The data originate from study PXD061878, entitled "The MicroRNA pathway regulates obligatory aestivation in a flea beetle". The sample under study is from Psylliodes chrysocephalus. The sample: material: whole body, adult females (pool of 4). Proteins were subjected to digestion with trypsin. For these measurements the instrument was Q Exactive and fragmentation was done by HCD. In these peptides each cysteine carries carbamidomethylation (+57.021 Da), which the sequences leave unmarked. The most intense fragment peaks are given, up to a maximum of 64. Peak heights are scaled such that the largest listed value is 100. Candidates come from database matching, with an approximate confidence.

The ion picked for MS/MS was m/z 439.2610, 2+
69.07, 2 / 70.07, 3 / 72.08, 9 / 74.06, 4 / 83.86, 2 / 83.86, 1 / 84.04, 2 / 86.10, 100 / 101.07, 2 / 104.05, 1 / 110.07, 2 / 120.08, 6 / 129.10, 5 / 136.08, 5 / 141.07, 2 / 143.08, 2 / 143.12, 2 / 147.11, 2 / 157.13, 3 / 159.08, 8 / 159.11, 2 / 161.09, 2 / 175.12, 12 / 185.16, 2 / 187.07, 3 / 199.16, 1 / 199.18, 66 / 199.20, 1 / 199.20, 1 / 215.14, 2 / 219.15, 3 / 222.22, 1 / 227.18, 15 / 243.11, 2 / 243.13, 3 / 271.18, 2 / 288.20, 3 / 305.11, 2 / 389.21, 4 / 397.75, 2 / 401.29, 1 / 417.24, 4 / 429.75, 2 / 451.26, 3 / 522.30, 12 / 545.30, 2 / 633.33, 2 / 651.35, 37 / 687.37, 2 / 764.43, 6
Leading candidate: IIEAYLR (near certain)
Modifications: none | Calculated mass: 876.5069 Da | Bonds covered: 6 of 6 | Taxon: Psylliodes chrysocephalus | Order not fixed by the main ion series: none
Fragment ions:
84.04 → imm E-H2O
86.10 → imm L/I
136.08 → imm Y
175.12 → y1
199.18 → a2
215.14 → internal IE-CO
227.18 → b2
243.13 → internal IE
271.18 → y2-NH3
288.20 → y2
451.26 → y3
522.30 → y4
633.33 → y5-H2O
651.35 → y5
764.43 → y6